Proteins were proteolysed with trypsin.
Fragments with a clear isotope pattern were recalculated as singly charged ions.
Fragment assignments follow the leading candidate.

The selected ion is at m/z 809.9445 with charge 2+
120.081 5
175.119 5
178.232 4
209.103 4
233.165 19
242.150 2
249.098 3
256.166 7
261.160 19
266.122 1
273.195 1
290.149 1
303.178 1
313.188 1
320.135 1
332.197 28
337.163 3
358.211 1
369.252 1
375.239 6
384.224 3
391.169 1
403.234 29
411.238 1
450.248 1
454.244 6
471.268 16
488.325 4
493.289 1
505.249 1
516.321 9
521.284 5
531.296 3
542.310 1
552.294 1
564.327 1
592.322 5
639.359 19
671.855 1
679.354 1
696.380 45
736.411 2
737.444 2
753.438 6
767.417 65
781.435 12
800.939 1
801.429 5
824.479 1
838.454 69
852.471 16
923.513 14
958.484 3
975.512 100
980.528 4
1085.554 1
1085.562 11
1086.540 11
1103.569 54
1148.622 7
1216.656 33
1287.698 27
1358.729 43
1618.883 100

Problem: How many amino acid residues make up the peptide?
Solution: 16 residues.

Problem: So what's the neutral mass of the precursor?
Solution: 1617.874 Da, the result of (m/z minus 1.00728) times 2.

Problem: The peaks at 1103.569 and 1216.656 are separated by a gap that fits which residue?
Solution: Observed 113.087, residue mass 113.084, matched to leucine or isoleucine (L/I).

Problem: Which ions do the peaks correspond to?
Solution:
ion	m/z
y1	175.119
y2	303.178
y4	471.268
y5	542.310
y6	639.359
y7	696.380
y8	767.417
y9	838.454
y10	975.512
y11	1103.569
y11^2	552.294
y12	1216.656
y13	1287.698
y14	1358.729
y15^2	736.411
b2	261.160
b3	332.197
b4	403.234
b5	516.321
b7	781.435
b8	852.471
b9	923.513
b10	980.528
b12	1148.622
y4-17	454.244
y7-17	679.354
y10-17	958.484
y11-17	1086.540
a2	233.165
a4	375.239
a5	488.325
a7	753.438
a8	824.479
precursor-18^2	800.939
precursor-17^2	801.429
precursor	1618.883
int HA	209.103
int LQ	242.150
int IAA	256.166
int ALQ	313.188
int QHA	337.163
int IAAL	369.252
int AALQ	384.224
int ALQH	450.248
imm F	120.081

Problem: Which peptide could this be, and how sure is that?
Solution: FIAALQHAAGPAPAQR
ID confidence: confident

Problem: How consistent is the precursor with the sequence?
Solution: The expected m/z is 809.9443, making the error +0.3 ppm.

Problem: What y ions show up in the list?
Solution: y1, y2, y4, y5, y6, y7, y8, y9, y10, y11, y12, y13, y14 and y15.